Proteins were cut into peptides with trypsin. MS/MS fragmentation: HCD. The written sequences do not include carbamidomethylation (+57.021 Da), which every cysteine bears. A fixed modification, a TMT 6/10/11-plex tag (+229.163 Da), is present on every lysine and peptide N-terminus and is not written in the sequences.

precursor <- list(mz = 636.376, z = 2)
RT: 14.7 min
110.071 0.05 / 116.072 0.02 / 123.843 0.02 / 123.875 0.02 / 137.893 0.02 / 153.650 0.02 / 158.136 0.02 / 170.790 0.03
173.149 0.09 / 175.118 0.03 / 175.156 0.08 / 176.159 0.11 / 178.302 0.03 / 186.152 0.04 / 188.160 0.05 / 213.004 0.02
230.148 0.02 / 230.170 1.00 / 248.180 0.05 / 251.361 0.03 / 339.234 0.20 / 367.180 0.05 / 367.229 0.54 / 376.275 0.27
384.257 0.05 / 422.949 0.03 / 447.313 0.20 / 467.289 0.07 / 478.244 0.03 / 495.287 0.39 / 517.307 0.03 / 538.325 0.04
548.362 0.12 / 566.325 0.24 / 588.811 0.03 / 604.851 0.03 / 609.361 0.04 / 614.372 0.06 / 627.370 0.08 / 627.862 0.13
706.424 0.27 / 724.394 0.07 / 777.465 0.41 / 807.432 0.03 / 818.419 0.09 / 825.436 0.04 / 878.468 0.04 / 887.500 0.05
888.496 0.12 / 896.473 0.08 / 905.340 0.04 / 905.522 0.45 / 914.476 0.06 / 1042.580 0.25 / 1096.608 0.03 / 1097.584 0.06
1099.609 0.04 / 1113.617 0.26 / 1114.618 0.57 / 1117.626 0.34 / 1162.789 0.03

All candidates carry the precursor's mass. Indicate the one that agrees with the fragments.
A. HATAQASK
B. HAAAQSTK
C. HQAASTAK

C; HQAASTAK. How many b and y ions match? 4 for A, 4 for B and 12 for C.

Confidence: 0.99
Assignments: y1 = 376.275, y2 = 447.313, y3 = 548.362, y5 = 706.424, y6 = 777.465, y7 = 905.522, b1 = 367.229, b2 = 495.287, b3 = 566.325, b5 = 724.394, b6 = 825.436, b7 = 896.473, y7-NH3 = 888.496, b6-H2O = 807.432, b7-H2O = 878.468, a1 = 339.234, a2 = 467.289, a3 = 538.325, precursor-H2O 2+ = 627.370, precursor-NH3 2+ = 627.862, immonium H = 110.071, tag ion = 230.170